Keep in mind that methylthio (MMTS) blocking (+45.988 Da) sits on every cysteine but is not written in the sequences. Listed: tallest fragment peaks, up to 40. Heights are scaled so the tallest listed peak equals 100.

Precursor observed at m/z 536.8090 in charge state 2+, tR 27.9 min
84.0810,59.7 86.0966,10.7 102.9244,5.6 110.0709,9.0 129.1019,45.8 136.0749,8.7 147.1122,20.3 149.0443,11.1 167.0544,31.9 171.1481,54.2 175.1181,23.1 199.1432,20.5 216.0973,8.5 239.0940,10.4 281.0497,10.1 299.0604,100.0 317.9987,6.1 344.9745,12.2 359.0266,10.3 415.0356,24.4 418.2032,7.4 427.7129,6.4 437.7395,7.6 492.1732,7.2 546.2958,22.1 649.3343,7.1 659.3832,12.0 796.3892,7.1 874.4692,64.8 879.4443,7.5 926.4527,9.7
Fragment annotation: 84.0810 [K-17 immonium] | 86.0966 [L/I immonium] | 171.1481 [a2] | 175.1181 [y1] | 199.1432 [b2] | 418.2032 [y3] | 437.7395 [y7^2] | 546.2958 [y4] | 659.3832 [y5] | 874.4692 [y7]
Putative IDs:
- VVSQIKNER	very strong, 99%
Mods: none
Formula: C45H81N15O15
Cleavages seen: 5 of 8
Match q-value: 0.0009

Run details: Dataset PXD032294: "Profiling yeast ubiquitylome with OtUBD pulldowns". In terms of species, the sample is from Saccharomyces cerevisiae. The sample: material: whole cell lysate, affinity pulldown eluate; medium: YPD; time: mid-exponential phase. Proteolysis: trypsin. Instrument used: Q Exactive.